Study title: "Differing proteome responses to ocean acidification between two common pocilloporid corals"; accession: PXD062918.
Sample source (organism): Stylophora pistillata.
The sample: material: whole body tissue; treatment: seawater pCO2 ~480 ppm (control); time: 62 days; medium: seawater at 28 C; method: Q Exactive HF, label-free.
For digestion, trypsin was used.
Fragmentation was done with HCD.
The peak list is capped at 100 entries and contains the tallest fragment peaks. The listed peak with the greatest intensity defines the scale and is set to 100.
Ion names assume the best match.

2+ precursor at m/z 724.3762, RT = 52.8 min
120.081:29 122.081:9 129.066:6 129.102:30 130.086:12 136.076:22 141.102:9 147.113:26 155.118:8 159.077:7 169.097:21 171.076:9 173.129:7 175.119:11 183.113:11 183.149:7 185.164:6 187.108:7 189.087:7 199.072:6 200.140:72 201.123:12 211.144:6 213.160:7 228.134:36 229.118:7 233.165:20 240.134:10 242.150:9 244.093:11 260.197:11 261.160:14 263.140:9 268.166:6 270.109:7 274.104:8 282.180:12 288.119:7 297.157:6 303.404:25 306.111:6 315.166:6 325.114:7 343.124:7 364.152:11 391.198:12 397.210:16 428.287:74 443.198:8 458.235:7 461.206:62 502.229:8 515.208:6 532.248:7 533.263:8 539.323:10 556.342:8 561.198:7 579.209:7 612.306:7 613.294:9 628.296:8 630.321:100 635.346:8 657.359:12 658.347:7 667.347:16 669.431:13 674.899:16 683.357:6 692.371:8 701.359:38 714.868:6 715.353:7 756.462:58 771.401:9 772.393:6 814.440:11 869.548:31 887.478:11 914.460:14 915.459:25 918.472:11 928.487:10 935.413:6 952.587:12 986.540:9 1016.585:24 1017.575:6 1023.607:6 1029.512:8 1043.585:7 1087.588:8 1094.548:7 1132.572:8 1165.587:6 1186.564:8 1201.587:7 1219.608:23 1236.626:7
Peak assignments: y1 +K (147.113), y2 +L (260.197), y4 +PA (428.287), y5 +Q (556.342), y6 +L (669.431), y7 +S (756.462), y8 +I (869.548), y9 +M(+15.99) (1016.585), b3 +GDT (274.104), b6 +SAM(+15.99) (579.209), y1-18 (129.102), y1-17 (130.086), y5-17 (539.323), y9-64 (952.587), b4-18 (343.124), b6-64 (515.208), b6-18 (561.198), b7-64 (628.296), int PAL (282.180), int QPA (297.157), int SAM(+15.99) (306.111)
Top candidate: GDTSAM(+15.99)ISLQPALK
Est. probability: 0.99
Runners-up: nothing close
Mods: oxidation on M6
Chemical formula: C61H106N16O22S
Share of listed intensity explained: 27%
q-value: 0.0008
Neutral mass: 1446.738 Da
Order taken from the database: G1-T3, S4-A5, P11-A12
Probably co-isolated: NISGFNLAPGQNSK/2 at m/z 723.87, with b2 (228.134), b3 (315.166), y6 (630.321), y7 (701.359), y8 (814.440), y9 (928.487), y11 (1132.572), y12 (1219.608)